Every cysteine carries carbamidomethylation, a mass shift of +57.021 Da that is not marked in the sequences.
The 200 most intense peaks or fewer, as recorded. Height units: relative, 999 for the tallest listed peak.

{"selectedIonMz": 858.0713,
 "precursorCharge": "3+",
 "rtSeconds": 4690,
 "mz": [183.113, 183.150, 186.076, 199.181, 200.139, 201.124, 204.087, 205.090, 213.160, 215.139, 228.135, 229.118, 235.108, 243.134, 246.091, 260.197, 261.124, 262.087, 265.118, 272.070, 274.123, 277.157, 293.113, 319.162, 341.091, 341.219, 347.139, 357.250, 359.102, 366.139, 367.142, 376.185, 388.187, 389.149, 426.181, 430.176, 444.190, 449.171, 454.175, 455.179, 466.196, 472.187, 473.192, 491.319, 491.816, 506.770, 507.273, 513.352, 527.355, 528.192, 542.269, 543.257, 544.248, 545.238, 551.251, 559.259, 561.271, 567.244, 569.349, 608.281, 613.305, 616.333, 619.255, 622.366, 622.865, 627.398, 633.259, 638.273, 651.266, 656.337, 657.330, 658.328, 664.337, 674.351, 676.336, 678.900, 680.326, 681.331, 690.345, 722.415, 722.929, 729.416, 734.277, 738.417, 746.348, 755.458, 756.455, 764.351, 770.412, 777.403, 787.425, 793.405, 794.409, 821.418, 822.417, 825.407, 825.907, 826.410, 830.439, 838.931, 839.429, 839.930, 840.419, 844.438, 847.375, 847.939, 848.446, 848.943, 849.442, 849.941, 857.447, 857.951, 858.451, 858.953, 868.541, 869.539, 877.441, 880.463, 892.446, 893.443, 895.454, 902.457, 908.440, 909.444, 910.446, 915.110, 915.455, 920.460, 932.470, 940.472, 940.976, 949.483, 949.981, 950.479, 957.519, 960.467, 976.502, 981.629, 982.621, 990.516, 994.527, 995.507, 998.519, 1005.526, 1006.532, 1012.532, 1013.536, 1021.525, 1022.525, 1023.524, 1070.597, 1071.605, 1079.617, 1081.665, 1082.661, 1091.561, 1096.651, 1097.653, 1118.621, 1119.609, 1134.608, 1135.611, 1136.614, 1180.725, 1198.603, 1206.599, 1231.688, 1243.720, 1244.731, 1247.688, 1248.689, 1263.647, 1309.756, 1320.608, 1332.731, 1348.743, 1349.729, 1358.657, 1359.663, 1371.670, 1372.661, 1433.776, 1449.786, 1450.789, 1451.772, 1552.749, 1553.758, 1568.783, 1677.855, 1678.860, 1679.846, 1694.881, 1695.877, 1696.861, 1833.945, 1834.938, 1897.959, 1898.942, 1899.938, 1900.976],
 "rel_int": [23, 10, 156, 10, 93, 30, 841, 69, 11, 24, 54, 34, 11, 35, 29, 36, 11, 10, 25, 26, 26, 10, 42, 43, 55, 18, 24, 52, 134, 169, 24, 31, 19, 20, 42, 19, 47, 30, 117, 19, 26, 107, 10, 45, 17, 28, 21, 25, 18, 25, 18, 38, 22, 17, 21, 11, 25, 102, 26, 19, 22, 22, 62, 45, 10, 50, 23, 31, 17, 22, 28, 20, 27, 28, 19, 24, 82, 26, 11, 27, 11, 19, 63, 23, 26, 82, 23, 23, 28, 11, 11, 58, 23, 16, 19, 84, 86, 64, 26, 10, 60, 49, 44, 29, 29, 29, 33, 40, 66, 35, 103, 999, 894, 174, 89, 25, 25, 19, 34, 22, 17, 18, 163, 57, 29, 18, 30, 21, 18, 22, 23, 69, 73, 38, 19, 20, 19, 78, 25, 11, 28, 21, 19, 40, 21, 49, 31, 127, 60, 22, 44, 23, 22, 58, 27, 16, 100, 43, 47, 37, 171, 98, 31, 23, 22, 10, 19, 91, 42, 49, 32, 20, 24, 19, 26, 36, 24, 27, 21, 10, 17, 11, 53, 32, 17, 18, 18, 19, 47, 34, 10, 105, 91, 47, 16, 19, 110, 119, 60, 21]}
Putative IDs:
1. MNTTILLDIITM[Oxidation]GDK plus an N-glycan near 876 Da; its composition is open, taking the precursor as the M+1 isotope peak 90%
Neutral mass: 2571.192 Da
Explained peaks:
mz,ion
186.076,oxonium HexNAc-H2O
201.124,int LD-CO
204.087,oxonium HexNAc
205.090,oxonium HexNAc isotope
215.139,int TI
229.118,int LD
246.091,b2+
319.162,y3+
347.139,b3+
366.139,oxonium HexHexNAc
367.142,oxonium HexHexNAc isotope
449.171,y4-NH3+
466.196,y4+
528.192,oxonium Hex2HexNAc
543.257,b5-H2O+
544.248,b5-NH3+
561.271,b5+
567.244,y5+
616.333,y6-CH4SO+
657.330,b6-NH3+
658.328,b6-NH3+ isotope
674.351,b6+
680.326,y6+
681.331,y6+ isotope
729.416,y7-CH4SO+
770.412,b7-NH3+
793.405,y7+
794.409,y7+ isotope
844.438,y8-CH4SO+
847.939,Y0++
848.446,Y0++ isotope
848.943,Y0++ 2nd isotope
849.442,Y0++ 3rd isotope
908.440,y8+
909.444,y8+ isotope
910.446,y8+ 2nd isotope
949.483,Y1++
949.981,Y1++ isotope
950.479,Y1++ 2nd isotope
957.519,y9-CH4SO+
1021.525,y9+
1022.525,y9+ isotope
1023.524,y9+ 2nd isotope
1134.608,y10+
1135.611,y10+ isotope
1136.614,y10+ 2nd isotope
1247.688,y11+
1248.689,y11+ isotope
1348.743,y12+
1449.786,y13+
1450.789,y13+ isotope
1694.881,Y0+
1695.877,Y0+ isotope
1897.959,Y1+

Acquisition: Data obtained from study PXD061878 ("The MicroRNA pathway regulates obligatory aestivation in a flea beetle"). Sample: Psylliodes chrysocephalus. The sample: material: whole body, adult females (pool of 4). Proteins were digested with trypsin. Precursors were fragmented using HCD; instrument: Q Exactive.